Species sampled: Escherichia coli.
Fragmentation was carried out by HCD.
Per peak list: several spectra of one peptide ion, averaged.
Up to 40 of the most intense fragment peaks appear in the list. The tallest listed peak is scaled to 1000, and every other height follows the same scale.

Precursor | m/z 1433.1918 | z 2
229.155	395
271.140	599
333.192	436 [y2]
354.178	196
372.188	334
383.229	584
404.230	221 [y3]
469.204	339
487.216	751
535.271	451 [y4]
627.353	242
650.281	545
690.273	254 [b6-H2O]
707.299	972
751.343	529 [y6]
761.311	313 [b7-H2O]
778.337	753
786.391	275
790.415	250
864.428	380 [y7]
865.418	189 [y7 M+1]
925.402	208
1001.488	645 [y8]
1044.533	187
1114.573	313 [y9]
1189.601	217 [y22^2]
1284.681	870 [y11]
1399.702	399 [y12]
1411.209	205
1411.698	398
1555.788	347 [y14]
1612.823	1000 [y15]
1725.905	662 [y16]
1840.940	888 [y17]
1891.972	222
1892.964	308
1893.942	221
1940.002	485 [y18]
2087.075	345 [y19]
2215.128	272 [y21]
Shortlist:
#1 NLTD(co2)YGAFVDLGGVDGLLHITDMAWK [0.99]
Modified residues: carboxylation on D4; Chemical formula: C129H193N31O41S; Protein: Small ribosomal subunit protein bS1 (rpsA, P0AG67); Organism: Escherichia coli